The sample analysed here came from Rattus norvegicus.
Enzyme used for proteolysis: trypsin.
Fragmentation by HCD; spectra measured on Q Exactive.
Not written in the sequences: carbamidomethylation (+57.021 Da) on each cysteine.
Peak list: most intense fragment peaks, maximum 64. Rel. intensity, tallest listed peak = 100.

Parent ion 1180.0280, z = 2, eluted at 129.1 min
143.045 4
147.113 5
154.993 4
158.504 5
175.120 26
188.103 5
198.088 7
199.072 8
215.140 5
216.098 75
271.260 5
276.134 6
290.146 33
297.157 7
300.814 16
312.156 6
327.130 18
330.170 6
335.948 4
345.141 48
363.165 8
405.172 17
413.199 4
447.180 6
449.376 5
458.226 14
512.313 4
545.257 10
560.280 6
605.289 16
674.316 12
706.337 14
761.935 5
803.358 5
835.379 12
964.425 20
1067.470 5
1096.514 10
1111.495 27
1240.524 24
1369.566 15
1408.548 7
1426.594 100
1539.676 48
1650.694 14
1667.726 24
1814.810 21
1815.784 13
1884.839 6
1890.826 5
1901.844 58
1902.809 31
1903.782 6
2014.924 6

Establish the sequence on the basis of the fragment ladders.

In neutral form, the 2+ precursor at m/z 1180.0280 has a mass of 2358.041 Da.

y series, C-terminal residue first, counted from water plus a proton (19.018):
y1 175.120: +156.102 = R
y2 290.146: +115.026 = D
y3 405.172: +115.026 = D
y5 605.289: +200.117 = perhaps L/I + S, or T + V (order unknown)
y6 706.337: +101.048 = T
y7 835.379: +129.042 = E
y8 964.425: +129.046 = E
y9 1111.495: +147.070 = F
y10 1240.524: +129.029 = E
y11 1369.566: +129.042 = E
y12 1426.594: +57.028 = G
y13 1539.676: +113.082 = L/I
y14 1667.726: +128.050 = Q
y15 1814.810: +147.084 = F
y16 1901.844: +87.034 = S
y17 2014.924: +113.080 = L/I
Gap from the last y ion to MH+: 344.12 = residues not identified by this step

The b-ion series, read from the N-terminus, with a start of 1.007 (one proton):
b2 216.098: +215.091 = perhaps N + T, or Q + S (order unknown)
b3 345.141: +129.043 = E
b4 458.226: +113.085 = L/I
b5 545.257: +87.031 = S

Sequence with mass gaps: <215.091>ELSFQLGEEFEET<200.117>DDR. L = Leu or Ile.

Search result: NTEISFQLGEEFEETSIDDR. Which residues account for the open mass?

NT accounts for the 215.091 gap (calc. 215.091).
SI accounts for the 200.117 gap (calc. 200.116).
Total: 2358.050 Da calculated, 2358.041 Da from the precursor.

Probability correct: 0.99
Peak annotations: 175.120 (y1) | 188.103 (a2) | 198.088 (b2-H2O) | 199.072 (b2-NH3) | 216.098 (b2) | 276.134 (internal FQ) | 290.146 (y2) | 327.130 (b3-H2O) | 345.141 (b3) | 363.165 (internal SFQ) | 405.172 (y3) | 458.226 (b4) | 545.257 (b5) | 605.289 (y5) | 674.316 (b6-H2O) | 706.337 (y6) | 803.358 (b7-NH3) | 835.379 (y7) | 964.425 (y8) | 1111.495 (y9) | 1240.524 (y10) | 1369.566 (y11) | 1426.594 (y12) | 1539.676 (y13) | 1667.726 (y14) | 1814.810 (y15) | 1901.844 (y16) | 2014.924 (y17)